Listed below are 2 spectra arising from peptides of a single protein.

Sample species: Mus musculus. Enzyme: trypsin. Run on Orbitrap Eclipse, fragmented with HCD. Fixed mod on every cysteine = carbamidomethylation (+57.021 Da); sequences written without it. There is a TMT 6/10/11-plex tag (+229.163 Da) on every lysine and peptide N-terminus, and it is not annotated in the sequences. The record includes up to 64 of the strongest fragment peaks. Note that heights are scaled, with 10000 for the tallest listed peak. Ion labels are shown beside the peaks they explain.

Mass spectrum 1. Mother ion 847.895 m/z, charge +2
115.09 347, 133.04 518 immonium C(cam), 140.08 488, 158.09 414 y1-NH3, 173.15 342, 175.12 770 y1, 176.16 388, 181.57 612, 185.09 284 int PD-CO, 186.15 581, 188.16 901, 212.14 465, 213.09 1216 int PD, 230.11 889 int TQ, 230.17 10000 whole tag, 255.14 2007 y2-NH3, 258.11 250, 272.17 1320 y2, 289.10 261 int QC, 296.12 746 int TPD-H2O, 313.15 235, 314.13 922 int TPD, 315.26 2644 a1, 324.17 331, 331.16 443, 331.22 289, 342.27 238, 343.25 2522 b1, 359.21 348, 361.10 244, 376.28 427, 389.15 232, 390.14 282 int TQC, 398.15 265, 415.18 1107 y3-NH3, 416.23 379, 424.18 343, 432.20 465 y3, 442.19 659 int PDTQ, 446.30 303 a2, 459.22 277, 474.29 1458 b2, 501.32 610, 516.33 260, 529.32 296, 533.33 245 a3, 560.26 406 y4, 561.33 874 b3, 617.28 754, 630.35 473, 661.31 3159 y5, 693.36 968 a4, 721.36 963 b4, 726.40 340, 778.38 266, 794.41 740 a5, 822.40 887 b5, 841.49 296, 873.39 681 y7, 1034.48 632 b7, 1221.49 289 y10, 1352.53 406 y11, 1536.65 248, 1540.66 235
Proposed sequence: IMSCTPDTQCPR, 0.99

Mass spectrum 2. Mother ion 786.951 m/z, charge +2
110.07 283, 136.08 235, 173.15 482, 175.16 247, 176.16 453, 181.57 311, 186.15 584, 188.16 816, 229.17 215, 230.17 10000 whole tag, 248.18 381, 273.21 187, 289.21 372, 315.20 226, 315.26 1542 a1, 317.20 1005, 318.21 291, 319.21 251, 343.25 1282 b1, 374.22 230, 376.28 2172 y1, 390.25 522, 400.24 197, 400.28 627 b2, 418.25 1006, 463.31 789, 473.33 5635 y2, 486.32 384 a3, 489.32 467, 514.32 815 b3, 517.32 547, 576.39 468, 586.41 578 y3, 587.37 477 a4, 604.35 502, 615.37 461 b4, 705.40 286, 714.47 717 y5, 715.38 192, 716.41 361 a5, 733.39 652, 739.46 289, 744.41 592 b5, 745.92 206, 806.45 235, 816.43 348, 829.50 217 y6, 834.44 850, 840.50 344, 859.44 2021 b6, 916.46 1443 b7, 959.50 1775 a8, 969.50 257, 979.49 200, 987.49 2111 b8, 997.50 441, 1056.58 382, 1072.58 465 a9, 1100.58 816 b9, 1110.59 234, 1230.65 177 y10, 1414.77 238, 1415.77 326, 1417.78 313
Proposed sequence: IGNTEDGALPK, 0.99

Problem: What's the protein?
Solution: (E3-independent) E2 ubiquitin-conjugating enzyme UBE2O (Ube2o, Q6ZPJ3).

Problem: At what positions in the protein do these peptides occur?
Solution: IMSCTPDTQCPR (392-403), IGNTEDGALPK (657-667).

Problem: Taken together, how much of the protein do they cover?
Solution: They account for 23 of the protein's 1288 residues (2%).